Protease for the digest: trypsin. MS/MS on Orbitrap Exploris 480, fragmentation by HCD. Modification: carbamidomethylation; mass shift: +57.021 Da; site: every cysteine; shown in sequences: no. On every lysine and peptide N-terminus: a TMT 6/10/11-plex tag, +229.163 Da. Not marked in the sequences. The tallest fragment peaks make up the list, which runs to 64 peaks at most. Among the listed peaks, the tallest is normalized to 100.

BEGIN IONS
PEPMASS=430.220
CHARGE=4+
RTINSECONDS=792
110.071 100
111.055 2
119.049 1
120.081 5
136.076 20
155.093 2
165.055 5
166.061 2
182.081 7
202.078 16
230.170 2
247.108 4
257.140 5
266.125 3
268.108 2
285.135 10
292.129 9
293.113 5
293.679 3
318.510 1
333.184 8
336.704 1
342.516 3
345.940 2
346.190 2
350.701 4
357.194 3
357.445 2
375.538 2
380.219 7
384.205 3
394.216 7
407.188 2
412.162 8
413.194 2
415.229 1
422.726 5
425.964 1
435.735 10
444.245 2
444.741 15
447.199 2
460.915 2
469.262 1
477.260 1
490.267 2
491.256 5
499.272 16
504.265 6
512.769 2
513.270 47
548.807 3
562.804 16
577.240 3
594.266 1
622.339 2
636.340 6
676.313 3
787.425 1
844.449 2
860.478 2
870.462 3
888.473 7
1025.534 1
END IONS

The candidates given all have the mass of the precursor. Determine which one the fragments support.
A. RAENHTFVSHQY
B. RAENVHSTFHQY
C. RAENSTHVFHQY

Answer: C
Count the b and y ions that match: 5 for A, 8 for B and 15 for C.

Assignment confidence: 99%
Ions assigned: 182.081: y1 | 447.199: y3 | 594.266: y4 | 293.679: b3²⁺ | 350.701: b4²⁺ | 787.425: b5 | 394.216: b5²⁺ | 888.473: b6 | 444.741: b6²⁺ | 1025.534: b7 | 513.270: b7²⁺ | 342.516: b7³⁺ | 562.804: b8²⁺ | 375.538: b8³⁺ | 636.340: b9²⁺ | 292.129: y2-H2O | 293.113: y2-NH3 | 577.240: y4-NH3 | 676.313: y5-NH3 | 407.188: y6-NH3²⁺ | 870.462: b6-H2O | 435.735: b6-H2O²⁺ | 504.265: b7-H2O²⁺ | 860.478: a6 | 425.964: prec-NH3⁴⁺ | 257.140: int FH-CO | 266.125: int HQ | 285.135: int FH | 384.205: int HVF | 413.194: int FHQ | 110.071: immonium H | 120.081: immonium F | 136.076: immonium Y | 230.170: cleaved tag